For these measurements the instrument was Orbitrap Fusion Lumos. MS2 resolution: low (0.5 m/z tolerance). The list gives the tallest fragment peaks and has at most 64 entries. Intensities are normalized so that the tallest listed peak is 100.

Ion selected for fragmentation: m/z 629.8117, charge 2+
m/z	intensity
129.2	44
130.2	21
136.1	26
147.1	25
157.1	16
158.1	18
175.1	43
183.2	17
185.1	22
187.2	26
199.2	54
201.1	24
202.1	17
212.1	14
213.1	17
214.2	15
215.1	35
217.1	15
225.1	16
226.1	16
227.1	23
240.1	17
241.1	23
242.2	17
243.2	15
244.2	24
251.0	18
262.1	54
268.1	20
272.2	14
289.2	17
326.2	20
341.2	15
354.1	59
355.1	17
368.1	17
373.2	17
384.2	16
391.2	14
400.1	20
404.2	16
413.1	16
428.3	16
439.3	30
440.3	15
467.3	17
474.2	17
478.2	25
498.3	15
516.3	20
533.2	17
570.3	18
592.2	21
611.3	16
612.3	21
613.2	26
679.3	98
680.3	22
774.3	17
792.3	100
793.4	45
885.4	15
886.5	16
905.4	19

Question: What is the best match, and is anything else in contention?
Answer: (-17.03)-QELILSNSEDK
Reliability: confident, 99%

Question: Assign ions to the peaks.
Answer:
m/z 792.3: y(7)
m/z 679.3: y(6)
m/z 354.1: b(3)
m/z 262.1: y(2)
m/z 793.4: y(7) M+1
m/z 129.2: y(1)-H2O
m/z 439.3: a(4)
m/z 147.1: y(1)
m/z 478.2: y(4)
m/z 241.1: b(2)
m/z 680.3: y(6) M+1
m/z 592.2: y(5)
m/z 326.2: a(3)
m/z 905.4: y(8)
m/z 355.1: b(3) M+1
m/z 373.2: y(3)-H2O
m/z 213.1: a(2)
m/z 467.3: b(4)
m/z 391.2: y(3)

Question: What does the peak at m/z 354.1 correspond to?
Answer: m/z 354.1: b(3), the first 3 residues (QEL), charge 1+.